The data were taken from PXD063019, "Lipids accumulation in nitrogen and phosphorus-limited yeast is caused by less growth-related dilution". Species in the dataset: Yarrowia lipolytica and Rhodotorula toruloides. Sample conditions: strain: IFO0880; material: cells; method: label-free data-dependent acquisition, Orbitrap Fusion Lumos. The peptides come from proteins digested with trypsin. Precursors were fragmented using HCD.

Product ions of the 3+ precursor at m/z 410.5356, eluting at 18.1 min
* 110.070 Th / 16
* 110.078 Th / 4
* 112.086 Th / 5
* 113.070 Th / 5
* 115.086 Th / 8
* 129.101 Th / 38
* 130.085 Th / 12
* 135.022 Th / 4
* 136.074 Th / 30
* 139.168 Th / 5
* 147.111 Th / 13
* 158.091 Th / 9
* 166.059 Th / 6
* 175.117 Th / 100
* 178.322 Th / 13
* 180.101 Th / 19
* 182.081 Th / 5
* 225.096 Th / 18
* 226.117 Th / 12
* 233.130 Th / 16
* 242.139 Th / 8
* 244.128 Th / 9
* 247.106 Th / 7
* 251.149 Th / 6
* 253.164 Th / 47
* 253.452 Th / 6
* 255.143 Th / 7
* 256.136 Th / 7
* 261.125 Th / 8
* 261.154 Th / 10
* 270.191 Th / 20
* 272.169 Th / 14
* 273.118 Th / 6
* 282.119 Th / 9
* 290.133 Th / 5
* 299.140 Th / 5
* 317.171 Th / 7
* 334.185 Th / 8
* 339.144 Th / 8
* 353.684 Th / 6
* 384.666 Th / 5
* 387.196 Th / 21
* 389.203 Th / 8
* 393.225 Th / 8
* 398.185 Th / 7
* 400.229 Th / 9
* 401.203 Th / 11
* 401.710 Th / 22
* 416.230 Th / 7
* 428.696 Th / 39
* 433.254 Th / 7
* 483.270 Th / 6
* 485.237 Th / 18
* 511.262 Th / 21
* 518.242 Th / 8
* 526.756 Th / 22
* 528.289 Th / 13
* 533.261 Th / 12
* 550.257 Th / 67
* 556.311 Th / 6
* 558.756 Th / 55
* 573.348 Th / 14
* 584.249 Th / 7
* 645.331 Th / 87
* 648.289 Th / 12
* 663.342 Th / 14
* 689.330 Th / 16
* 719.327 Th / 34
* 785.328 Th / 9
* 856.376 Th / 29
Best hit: IM[Oxidation]IHADSNANK
How sure: high, 99%
Modified residues: oxidation on M2
Backbone bonds with an ion: 8 of 10
Order not shown by the fragments: S7-A9
What each peak is: y1+ (147.11), y2+ (261.15), y5+ (533.26), y6+ (648.29), y7+ (719.33), y8+ (856.38), y8++ (428.70), y9++ (485.24), y10++ (558.76), b2+ (261.13), b4+ (511.26), b4++ (256.14), y1-H2O+ (129.10), y1-NH3+ (130.09), y2-NH3+ (244.13), y10-CH4SO++ (526.76), a2+ (233.13), a4+ (483.27), precursor-CH4SO+++ (389.20), internal SNA (273.12), internal M[Oxidation]IH (398.19), imm. H (110.07)